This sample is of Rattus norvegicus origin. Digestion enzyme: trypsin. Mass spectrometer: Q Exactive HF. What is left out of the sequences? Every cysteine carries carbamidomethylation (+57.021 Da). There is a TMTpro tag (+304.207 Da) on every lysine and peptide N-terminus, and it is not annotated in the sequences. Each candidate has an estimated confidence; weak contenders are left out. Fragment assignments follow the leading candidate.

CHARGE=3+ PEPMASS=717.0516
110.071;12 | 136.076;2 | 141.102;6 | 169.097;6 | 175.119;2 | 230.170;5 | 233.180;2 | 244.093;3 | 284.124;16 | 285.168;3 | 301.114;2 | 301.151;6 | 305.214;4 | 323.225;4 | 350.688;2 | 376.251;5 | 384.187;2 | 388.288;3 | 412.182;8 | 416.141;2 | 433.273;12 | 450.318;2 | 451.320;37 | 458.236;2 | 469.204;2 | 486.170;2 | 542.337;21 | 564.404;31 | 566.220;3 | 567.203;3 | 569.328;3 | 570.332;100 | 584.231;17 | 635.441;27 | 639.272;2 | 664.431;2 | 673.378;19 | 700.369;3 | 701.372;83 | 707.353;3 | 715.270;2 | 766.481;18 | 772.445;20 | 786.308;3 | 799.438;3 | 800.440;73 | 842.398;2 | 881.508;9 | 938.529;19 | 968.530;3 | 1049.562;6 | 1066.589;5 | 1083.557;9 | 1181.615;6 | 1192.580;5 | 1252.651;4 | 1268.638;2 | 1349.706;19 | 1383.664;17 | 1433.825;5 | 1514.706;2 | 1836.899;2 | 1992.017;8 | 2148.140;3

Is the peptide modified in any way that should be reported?
Nope.

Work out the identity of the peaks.
- y1 +K, 451.320
- y2 +L, 564.404
- y3 +A, 635.441
- y4 +M, 766.481
- y5 +D, 881.508
- y6 +G, 938.529
- y7 +Q, 1066.589
- y8 +D, 1181.615
- y9 +A, 1252.651
- y10 +P, 1349.706
- b1 +A, 376.251
- b2 +G, 433.273
- b3 +H, 570.332
- b4 +M, 701.372
- b5 +V, 800.440
- b7 +PA, 968.530
- b8 +D, 1083.557
- b10 +QG, 1268.638
- b11 +D, 1383.664
- b12 +M, 1514.706
- y7-NH3, 1049.562
- a3, 542.337
- a4, 673.378
- a5, 772.445
- internal PA-CO, 141.102
- internal PA, 169.097
- internal DQ, 244.093
- internal PAD, 284.124
- internal DQG, 301.114
- internal PADQ, 412.182
- internal DQGD, 416.141
- internal PADQG, 469.204
- internal PADQGD, 584.231
- Imm-H, 110.071
- tag ion, 305.214

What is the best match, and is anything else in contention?
#1 AGHMVPADQGDMALK | confident, 99%